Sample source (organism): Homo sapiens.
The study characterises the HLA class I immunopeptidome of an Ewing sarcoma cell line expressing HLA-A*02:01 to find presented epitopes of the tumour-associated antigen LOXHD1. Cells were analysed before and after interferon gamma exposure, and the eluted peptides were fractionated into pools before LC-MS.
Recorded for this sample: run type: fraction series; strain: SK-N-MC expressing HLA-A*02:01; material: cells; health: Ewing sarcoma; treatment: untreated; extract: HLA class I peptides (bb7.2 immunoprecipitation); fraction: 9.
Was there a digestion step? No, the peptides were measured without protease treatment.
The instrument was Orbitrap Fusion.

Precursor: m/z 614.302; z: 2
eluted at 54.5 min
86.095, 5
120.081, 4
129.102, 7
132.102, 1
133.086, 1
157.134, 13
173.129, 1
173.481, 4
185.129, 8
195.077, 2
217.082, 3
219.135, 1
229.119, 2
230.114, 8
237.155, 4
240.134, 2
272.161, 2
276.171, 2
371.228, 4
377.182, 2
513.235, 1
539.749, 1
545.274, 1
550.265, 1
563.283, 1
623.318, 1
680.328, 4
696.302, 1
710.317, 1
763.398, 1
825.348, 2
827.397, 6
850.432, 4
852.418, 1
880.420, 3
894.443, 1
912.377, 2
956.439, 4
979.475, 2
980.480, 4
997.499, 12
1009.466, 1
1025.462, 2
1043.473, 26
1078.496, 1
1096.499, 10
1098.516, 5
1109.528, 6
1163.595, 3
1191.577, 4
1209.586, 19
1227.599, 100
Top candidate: ALSEFKAM[Oxidation]DSI, secure
Modifications: oxidation on M8
Formula: C53H86N12O19S
Theoretical neutral mass: 1226.5853 Da
Intensity explained: 63%
Protein: Catenin alpha-1 (CTNNA1, P35221)
Protein positions: 896-906
Taxon: Homo sapiens
Neutral mass: 1226.589 Da
Order not shown by the fragments: A1-L2, K6-M8
Explained peaks: 1227.599 precursor | 1043.473 y9 | 157.134 a2 | 1096.499 b10 | 185.129 b2 | 827.397 y7 | 86.095 immonium L/I | 956.439 y8 | 120.081 immonium F | 680.328 y6 | 272.161 b3 | 1025.462 y9-H2O | 979.475 y9-CH4SO | 1009.466 b9 | 539.749 b10-H2O++ | 219.135 y2 | 894.443 b8 | 132.102 y1 | 513.235 y9-H2O++ | 1078.496 b10-H2O | 763.398 y7-CH4SO